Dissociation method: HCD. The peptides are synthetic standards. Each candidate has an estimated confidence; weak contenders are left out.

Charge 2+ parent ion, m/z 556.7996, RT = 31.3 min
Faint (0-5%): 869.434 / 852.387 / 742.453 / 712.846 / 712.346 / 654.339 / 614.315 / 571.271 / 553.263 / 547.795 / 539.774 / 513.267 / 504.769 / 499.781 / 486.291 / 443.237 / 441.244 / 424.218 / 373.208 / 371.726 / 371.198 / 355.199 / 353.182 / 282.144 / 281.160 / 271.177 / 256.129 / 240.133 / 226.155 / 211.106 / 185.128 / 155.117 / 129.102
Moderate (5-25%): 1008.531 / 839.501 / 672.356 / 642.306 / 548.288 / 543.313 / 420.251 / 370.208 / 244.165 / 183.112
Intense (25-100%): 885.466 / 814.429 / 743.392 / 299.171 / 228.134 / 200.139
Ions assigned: y2 +PK at 244.17, y3 +E at 373.21, y4 +L at 486.29, y5 +G at 543.31, y6 +E at 672.36, y7 +A at 743.39, y8 +A at 814.43, y9 +A at 885.47, y9^2+ at 443.24, y10^2+ +L at 499.78, b2 +NL at 228.13, b3 +A at 299.17, b4 +A at 370.21, b5 +A at 441.24, b9 at 869.43, y1-H2O at 129.10, y2-H2O at 226.16, y3-H2O at 355.20, y6-H2O at 654.34, b2-NH3 at 211.11, b3-H2O at 281.16, b3-NH3 at 282.14, b4-NH3 at 353.18, b5-NH3 at 424.22, b6-NH3 at 553.26, a2 at 200.14, a3 at 271.18, precursor-H2O^2+ at 547.80, precursor-NH3^2+ at 548.29, internal-LA at 185.13
Possible sequences:
#1 NLAAAEGLEPK: 99%
Molecular formula: C48H81N13O17; Observed mass: 1111.585 Da